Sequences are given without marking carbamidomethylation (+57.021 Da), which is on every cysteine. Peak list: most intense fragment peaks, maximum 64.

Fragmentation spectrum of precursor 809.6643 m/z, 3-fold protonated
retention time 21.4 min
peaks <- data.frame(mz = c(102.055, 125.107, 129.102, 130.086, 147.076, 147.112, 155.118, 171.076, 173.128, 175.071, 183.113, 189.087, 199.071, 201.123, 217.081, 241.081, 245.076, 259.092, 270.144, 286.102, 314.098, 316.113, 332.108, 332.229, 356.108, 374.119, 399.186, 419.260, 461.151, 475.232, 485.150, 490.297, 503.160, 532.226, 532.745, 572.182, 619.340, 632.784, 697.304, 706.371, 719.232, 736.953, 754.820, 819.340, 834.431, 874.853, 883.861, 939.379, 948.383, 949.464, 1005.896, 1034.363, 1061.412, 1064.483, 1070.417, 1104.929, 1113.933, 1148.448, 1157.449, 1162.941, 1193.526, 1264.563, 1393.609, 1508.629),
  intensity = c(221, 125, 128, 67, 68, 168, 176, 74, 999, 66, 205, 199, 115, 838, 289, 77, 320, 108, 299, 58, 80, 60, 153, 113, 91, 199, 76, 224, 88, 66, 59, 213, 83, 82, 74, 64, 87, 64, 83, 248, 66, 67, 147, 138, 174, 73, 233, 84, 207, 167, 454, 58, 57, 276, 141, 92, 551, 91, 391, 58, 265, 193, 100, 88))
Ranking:
1. LSSEDEEEDEAEDDQSEASGKK: very high, 99%
Formula: C94H147N25O50
Intensity explained: 93%
Backbone bonds with an ion: 20 of 21
Source protein: Neuroguidin (NGDN, Q8NEJ9)
Residues: 141-162
Protein's organism: Homo sapiens
Precursor neutral mass: 2425.971 Da
Order taken from the database: G20-K21
Marked peaks: 147.112 = y1, 332.229 = y3, 419.260 = y4, 490.297 = y5, 619.340 = y6, 706.371 = y7, 834.431 = y8, 949.464 = y9, 475.232 = y9++, 1064.483 = y10, 532.745 = y10++, 1193.526 = y11, 1264.563 = y12, 632.784 = y12++, 1393.609 = y13, 697.304 = y13++, 1508.629 = y14, 754.820 = y14++, 819.340 = y15++, 883.861 = y16++, 948.383 = y17++, 1005.896 = y18++, 1070.417 = y19++, 1113.933 = y20++, 1157.449 = y21++, 201.123 = b2, 532.226 = b5, 129.102 = y1-H2O, 130.086 = y1-NH3, 874.853 = y16-H2O++, 939.379 = y17-H2O++, 1061.412 = y19-H2O++, 1104.929 = y20-H2O++, 1148.448 = y21-H2O++, 183.113 = b2-H2O, 270.144 = b3-H2O, 399.186 = b4-H2O, 173.128 = a2, 147.076 = SS-CO internal, 175.071 = SS internal, 189.087 = SE-CO internal, 199.071 = SE-H2O internal, 217.081 = SE internal, 241.081 = EE-H2O internal, 245.076 = ED internal, 259.092 = EE internal, 314.098 = SED-H2O internal, 316.113 = DEA internal, 332.108 = SED internal, 356.108 = EDE-H2O internal, 374.119 = EDE internal, 461.151 = SEDE internal, 503.160 = EDEE internal, 102.055 = imm E

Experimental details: The sample under study is from Homo sapiens. Conditions of this sample: method: strong cation exchange fractionation; extract: strong cation exchange peptide fraction; fraction: SCX fraction 2. The peptides come from proteins digested with trypsin. The method of fragmentation was HCD.